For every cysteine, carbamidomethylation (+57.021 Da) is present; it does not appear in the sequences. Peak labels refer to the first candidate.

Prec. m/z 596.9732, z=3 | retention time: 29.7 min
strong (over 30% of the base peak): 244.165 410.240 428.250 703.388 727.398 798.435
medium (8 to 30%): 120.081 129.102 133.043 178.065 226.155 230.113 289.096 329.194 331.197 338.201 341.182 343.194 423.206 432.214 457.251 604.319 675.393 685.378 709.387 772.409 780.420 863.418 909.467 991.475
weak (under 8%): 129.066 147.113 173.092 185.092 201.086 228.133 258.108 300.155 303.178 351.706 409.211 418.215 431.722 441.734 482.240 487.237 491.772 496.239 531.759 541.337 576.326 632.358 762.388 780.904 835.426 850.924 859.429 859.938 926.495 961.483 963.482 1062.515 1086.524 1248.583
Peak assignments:
m/z 147.11: y1 +K
m/z 244.17: y2 +P
m/z 331.20: y3 +S
m/z 428.25: y4 +P
m/z 541.34: y5 +I
m/z 727.40: y7 +EG
m/z 798.44: y8 +A
m/z 926.50: y9 +Q
m/z 1086.52: y10 +C
m/z 129.07: b2 +AG
m/z 230.11: b3 +T
m/z 457.25: b5 +AR
m/z 604.32: b6 +F
m/z 703.39: b7 +V
m/z 863.42: b8 +C
m/z 432.21: b8(2+)
m/z 991.48: b9 +Q
m/z 496.24: b9(2+)
m/z 1062.52: b10 +A
m/z 531.76: b10(2+)
m/z 1248.58: b12 +EG
m/z 129.10: y1-H2O
m/z 226.16: y2-H2O
m/z 410.24: y4-H2O
m/z 709.39: y7-H2O
m/z 780.42: y8-H2O
m/z 909.47: y9-NH3
m/z 850.92: y16-NH3(2+)
m/z 685.38: b7-H2O
m/z 343.19: b7-H2O(2+)
m/z 423.21: b8-H2O(2+)
m/z 487.24: b9-H2O(2+)
m/z 576.33: a6
m/z 675.39: a7
m/z 835.43: a8
m/z 963.48: a9
m/z 173.09: internal TA
m/z 185.09: internal PS
m/z 201.09: internal AE
m/z 258.11: internal AEG
m/z 289.10: internal CQ
m/z 300.16: internal EGI
m/z 329.19: internal TAR
m/z 120.08: imm F
m/z 133.04: imm C(cam)
Sequences that fit:
* AGTARFVCQAEGIPSPK | 0.99
Modifications: only the fixed ones | Calculated mass: 1787.8989 Da | Cleavages seen: 13 of 16 | Residues whose order the peaks leave open: A1-G2, A4-R5, E11-G12

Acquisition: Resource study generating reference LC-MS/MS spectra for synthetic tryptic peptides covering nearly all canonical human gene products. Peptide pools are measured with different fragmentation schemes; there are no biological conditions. The sample: run type: standard. Method used for fragmentation: HCD. The peptides are synthetic standards.